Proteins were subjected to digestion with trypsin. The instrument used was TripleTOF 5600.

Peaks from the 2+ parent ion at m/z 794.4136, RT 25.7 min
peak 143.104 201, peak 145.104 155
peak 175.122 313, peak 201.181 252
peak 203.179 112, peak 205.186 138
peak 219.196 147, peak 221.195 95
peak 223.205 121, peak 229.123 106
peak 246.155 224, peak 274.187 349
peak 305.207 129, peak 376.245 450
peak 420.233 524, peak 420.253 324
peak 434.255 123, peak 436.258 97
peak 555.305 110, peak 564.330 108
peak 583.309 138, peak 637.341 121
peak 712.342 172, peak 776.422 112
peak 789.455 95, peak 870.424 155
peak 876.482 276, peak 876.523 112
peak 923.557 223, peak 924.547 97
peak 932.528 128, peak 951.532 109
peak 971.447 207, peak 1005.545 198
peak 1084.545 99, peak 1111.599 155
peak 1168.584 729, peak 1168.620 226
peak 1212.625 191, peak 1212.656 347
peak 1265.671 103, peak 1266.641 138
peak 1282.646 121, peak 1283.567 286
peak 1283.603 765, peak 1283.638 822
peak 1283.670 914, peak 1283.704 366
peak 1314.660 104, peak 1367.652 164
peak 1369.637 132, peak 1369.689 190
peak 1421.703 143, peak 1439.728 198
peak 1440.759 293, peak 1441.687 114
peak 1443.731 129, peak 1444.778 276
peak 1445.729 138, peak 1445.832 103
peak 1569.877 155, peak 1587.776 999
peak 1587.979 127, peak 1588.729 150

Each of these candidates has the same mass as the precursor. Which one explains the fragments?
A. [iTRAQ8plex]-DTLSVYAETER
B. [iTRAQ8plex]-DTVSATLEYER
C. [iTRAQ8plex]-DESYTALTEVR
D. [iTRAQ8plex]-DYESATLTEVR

Candidate D, [iTRAQ8plex]-DYESATLTEVR. Matches among the b and y ions: 3 for A, 3 for B, 8 for C and 12 for D.

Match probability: 99%
Peak assignments: y10 1168.584, b1 420.233, y2 274.187, y1 175.122, y8 876.482, b6 971.447, b3 712.342, b5 870.424, b2 583.309, a2 555.305, b9 1314.660, b7 1084.545, y7 789.455